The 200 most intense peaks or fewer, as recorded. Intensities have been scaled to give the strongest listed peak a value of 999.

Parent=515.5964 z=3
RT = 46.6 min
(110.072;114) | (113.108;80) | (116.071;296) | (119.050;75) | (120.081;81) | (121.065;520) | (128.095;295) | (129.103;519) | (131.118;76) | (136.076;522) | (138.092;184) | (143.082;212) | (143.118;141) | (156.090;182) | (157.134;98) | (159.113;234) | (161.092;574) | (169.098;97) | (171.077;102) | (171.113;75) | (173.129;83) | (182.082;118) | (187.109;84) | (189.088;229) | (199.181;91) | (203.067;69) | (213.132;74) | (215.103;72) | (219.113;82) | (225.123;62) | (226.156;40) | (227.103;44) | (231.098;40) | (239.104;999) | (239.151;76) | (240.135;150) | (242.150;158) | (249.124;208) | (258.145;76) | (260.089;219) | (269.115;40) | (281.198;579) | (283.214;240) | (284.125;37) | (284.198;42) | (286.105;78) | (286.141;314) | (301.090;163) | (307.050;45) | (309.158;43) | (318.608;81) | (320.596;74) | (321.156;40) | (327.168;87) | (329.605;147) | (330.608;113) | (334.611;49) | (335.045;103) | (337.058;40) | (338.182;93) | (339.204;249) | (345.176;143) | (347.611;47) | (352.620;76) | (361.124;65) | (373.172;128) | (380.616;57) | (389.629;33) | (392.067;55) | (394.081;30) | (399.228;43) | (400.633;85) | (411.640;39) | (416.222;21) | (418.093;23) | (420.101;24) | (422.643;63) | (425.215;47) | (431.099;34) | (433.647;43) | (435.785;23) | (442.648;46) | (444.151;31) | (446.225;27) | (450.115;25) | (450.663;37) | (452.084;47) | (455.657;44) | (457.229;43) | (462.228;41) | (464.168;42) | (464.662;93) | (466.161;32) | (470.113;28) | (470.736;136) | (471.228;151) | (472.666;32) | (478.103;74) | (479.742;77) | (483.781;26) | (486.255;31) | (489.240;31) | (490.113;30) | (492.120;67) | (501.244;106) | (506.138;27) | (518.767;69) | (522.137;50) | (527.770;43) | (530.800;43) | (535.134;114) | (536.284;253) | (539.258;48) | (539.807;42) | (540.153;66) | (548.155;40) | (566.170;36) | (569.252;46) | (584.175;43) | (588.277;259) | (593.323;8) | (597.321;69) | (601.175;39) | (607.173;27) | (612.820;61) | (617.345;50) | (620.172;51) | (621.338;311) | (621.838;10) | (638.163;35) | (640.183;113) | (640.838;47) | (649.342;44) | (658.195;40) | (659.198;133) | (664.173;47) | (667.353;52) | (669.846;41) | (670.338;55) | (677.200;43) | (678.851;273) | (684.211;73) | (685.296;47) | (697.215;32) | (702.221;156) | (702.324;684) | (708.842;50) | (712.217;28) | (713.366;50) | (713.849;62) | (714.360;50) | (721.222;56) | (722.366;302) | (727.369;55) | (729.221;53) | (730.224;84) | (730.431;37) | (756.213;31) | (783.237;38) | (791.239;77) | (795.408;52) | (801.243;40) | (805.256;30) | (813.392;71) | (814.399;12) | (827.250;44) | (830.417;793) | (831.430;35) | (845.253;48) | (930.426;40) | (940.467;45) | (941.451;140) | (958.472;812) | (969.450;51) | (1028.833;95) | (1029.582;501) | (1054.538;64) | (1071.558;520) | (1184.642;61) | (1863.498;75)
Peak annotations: [(182.082, "y1"), (338.182, "y2"), (501.244, "y3"), (588.277, "y4"), (702.324, "y5"), (830.417, "y6"), (958.472, "y7"), (479.742, "y7++"), (1071.558, "y8"), (536.284, "y8++"), (1184.642, "y9"), (621.338, "y10++"), (678.851, "y11++"), (722.366, "y12++"), (189.088, "b2"), (321.156, "y2-NH3"), (685.296, "y5-NH3"), (813.392, "y6-NH3"), (941.451, "y7-NH3"), (471.228, "y7-NH3++"), (1054.538, "y8-NH3"), (527.770, "y8-NH3++"), (612.820, "y10-NH3++"), (669.846, "y11-H2O++"), (670.338, "y11-NH3++"), (713.366, "y12-H2O++"), (713.849, "y12-NH3++"), (171.077, "b2-H2O"), (286.105, "b3-H2O"), (940.467, "b9-NH3"), (470.736, "b9-NH3++"), (161.092, "a2"), (260.089, "internal SDG"), (284.198, "internal GII"), (286.141, "internal DGI"), (373.172, "internal SDGI"), (136.076, "imm. Y"), (621.838, "y10++ 13C"), (814.399, "y6-NH3 13C")]
Best candidate: TSDGIIQKNSYRY (secure)
Formula: C67H105N19O23
Precursor mass error: +2.8 ppm
Bond coverage: 12 of 12
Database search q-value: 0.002
From protein: Cyclic AMP-dependent transcription factor ATF-6 alpha (ATF6, P18850)
Protein's organism: Homo sapiens
Residues the ladder does not order: none

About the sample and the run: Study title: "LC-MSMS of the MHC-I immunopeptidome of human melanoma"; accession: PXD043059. Sample: Homo sapiens. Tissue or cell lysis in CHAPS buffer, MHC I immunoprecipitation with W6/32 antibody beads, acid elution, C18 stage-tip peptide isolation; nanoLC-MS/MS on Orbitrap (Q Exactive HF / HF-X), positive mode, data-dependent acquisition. The peptides under study were measured in the absence of a protease digestion step.